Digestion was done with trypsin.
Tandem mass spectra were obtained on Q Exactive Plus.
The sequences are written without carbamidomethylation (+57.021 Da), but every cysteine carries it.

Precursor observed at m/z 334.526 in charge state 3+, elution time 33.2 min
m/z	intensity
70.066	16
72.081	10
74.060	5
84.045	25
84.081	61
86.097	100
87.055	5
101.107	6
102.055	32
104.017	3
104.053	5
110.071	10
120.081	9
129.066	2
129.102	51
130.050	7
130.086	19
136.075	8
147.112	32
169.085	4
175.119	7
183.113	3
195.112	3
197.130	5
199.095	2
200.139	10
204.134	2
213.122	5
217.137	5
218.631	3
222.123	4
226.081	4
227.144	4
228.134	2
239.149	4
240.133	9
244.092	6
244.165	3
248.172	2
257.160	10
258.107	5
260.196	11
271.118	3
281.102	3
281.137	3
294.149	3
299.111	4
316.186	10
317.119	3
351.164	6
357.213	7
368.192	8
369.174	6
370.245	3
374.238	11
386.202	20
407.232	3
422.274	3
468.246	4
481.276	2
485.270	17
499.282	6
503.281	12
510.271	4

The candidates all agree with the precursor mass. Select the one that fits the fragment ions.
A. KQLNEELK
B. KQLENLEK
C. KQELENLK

Option: C; peptide: KQELENLK. Matched b and y ions: 5 for A, 6 for B and 8 for C.

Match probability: 99%
Annotation: 147.11 y1 +K, 74.06 y1++, 260.20 y2 +L, 374.24 y3 +N, 503.28 y4 +E, 257.16 b2 +KQ, 386.20 b3 +E, 499.28 b4 +L, 129.10 y1-H2O, 130.09 y1-NH3, 357.21 y3-NH3, 485.27 y4-H2O, 239.15 b2-H2O, 240.13 b2-NH3, 120.08 b2-H2O++, 368.19 b3-H2O, 369.17 b3-NH3, 481.28 b4-H2O, 101.11 a1, 200.14 int(NL-CO), 226.08 int(EN-H2O), 228.13 int(NL), 244.09 int(EN), 258.11 int(QE), 84.05 imm. E-H2O, 84.08 imm. K-NH3, 86.10 imm. L/I, 87.06 imm. N, 102.06 imm. E